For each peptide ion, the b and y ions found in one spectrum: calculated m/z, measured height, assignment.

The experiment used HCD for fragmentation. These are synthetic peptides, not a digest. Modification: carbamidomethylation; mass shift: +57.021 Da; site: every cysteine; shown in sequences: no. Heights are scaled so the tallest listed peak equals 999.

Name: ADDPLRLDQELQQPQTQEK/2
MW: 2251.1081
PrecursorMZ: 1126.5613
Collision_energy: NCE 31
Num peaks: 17
147.113 17 y1
276.155 44 y2
404.214 35 y3
505.262 158 y4
730.373 637 y6
781.420 25 b7
858.432 36 y7
896.447 159 b8
976.016 999 y16++
1024.506 67 b9
1033.529 381 y17++
1099.574 39 y9
1153.548 110 b10
1266.632 33 b11
1356.675 40 y11
1394.691 163 b12
1522.750 429 b13

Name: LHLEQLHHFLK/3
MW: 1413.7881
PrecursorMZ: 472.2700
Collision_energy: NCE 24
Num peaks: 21
147.113 180 y1
204.136 11 y3++
251.150 469 b2
260.197 26 y2
272.666 23 y4++
341.195 35 y5++
364.234 70 b3
407.265 25 y3
436.243 79 b7++
461.767 31 y7++
493.277 20 b4
504.772 66 b8++
526.288 103 y8++
544.324 91 y4
578.307 191 b9++
582.830 999 y9++
621.336 71 b5
634.849 183 b10++
651.359 160 y10++
681.383 48 y5
734.420 27 b6

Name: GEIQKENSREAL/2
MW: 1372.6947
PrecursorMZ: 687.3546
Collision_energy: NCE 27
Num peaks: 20
187.071 229 b2
300.155 349 b3
428.214 181 b4
473.751 180 y8++
488.283 55 y4
521.767 67 b9++
537.781 532 y9++
556.309 78 b5
575.315 140 y5
586.289 213 b10++
594.323 999 y10++
621.807 699 b11++
658.844 68 y11++
685.352 201 b6
689.358 445 y6
799.394 61 b7
818.400 999 y7
946.495 972 y8
1074.554 372 y9
1187.638 62 y10

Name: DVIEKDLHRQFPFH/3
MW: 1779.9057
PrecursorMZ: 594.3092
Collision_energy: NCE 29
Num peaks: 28
156.077 999 y1
215.103 446 b2
303.145 62 y2
328.187 103 b3
400.198 265 y3
416.217 21 y6++
457.229 29 b4
484.746 62 y7++
541.288 287 y8++
547.266 39 y4
553.801 27 b9++
585.324 45 b5
598.802 223 y9++
617.831 24 b10++
662.849 483 y10++
675.325 16 y5
691.365 171 b11++
700.351 101 b6
727.370 792 y11++
739.891 93 b12++
783.912 912 y12++
813.425 395 b13++
813.435 395 b7
831.426 58 y6
950.494 10 b8
968.485 45 y7
1081.569 32 y8
1196.596 32 y9

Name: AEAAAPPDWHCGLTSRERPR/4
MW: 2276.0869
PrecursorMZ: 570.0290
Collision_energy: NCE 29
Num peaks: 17
175.119 28 y1
201.087 239 b2
272.124 110 b3
343.161 62 b4
511.251 25 b6
557.271 39 y13+++
589.622 117 y14+++
608.304 49 b7
621.973 999 y15+++
645.652 165 y16+++
669.331 34 y17+++
684.849 49 y11++
693.010 117 y18+++
777.889 73 y12++
835.402 50 y13++
883.929 188 y14++
932.455 105 y15++

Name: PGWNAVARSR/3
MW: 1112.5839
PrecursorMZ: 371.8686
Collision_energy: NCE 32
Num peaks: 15
155.081 62 b2
175.119 79 y1
262.151 26 y2
294.682 11 y5++
330.201 48 y6++
341.161 6 b3
387.222 197 y7++
455.204 8 b4
480.262 252 y8++
489.289 37 y4
508.773 999 y9++
526.241 7 b5
588.358 38 y5
659.395 33 y6
773.438 56 y7

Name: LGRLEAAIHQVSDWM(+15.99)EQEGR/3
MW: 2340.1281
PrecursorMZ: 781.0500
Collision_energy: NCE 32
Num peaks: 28
171.113 25 b2
175.119 51 y1
232.140 108 y2
327.214 31 b3
361.183 47 y3
481.283 530 b9++
489.242 95 y4
545.312 999 b10++
569.341 54 b5
594.846 282 b11++
618.284 100 y5
638.362 53 b12++
640.378 56 b6
690.796 28 y11++
695.875 247 b13++
711.415 236 b7
759.326 120 y12++
765.320 63 y6
788.915 27 b14++
824.499 817 b8
862.433 27 b15++
951.399 139 y7
961.558 260 b9
1055.505 21 b18++
1066.426 92 y8
1153.458 338 y9
1252.526 200 y10
1380.585 131 y11

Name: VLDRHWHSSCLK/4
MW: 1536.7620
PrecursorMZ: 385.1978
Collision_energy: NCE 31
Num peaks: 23
147.113 348 y1
213.160 39 b2
260.197 151 y2
366.179 326 y6++
404.201 164 y9+++
420.228 146 y3
442.544 278 y10+++
459.219 70 y7++
472.746 31 b7++
480.238 999 y11+++
484.288 14 b4
507.260 258 y4
516.262 20 b8++
527.748 53 y8++
559.778 18 b9++
594.292 780 y5
605.799 35 y9++
621.347 22 b5
663.312 120 y10++
696.336 12 b11++
731.350 221 y6
807.426 41 b6
917.430 28 y7

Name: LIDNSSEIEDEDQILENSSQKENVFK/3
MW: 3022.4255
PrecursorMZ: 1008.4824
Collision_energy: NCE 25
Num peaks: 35
147.113 76 y1
227.175 999 b2
294.181 362 y2
342.202 532 b3
393.250 90 y3
456.245 240 b4
490.264 47 y8++
507.293 133 y4
543.277 443 b5
590.801 99 y10++
636.335 132 y5
655.323 161 y11++
711.865 154 y12++
759.352 180 b7
764.430 84 y6
768.407 60 y13++
832.436 105 y14++
872.436 116 b8
889.950 85 y15++
892.489 42 y7
954.471 173 y16++
979.521 107 y8
1001.479 61 b9
1011.984 394 y17++
1066.553 96 y9
1076.506 816 y18++
1133.048 597 y19++
1180.596 190 y10
1197.569 336 y20++
1241.085 628 y21++
1284.601 334 y22++
1309.638 207 y11
1341.622 186 y23++
1399.136 673 y24++
1422.722 247 y12

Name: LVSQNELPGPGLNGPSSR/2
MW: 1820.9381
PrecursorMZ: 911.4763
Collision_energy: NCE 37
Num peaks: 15
175.119 32 y1
213.160 73 b2
446.236 56 y4
503.257 84 y5
519.770 22 y11++
617.300 67 y6
671.336 16 b6
787.406 17 y8
884.458 80 y9
941.480 102 y10
1038.533 999 y11
1151.617 123 y12
1280.659 20 y13
1394.702 48 y14
1609.793 24 y16

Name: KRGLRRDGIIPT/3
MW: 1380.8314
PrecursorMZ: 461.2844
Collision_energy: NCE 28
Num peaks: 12
120.066 37 y1
217.118 999 y2
285.203 7 b2
306.209 8 b5++
330.202 32 y3
342.225 124 b3
384.259 53 b6++
441.773 160 b7++
470.283 25 b8++
526.825 133 b9++
549.325 27 y10++
583.367 583 b10++

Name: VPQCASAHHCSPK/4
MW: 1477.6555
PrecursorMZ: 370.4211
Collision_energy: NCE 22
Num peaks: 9
314.647 48 y5++
383.177 113 y6++
418.695 107 y7++
460.536 999 y12+++
462.211 441 y8++
485.218 143 b4
497.730 109 y9++
577.745 106 y10++
628.287 88 y5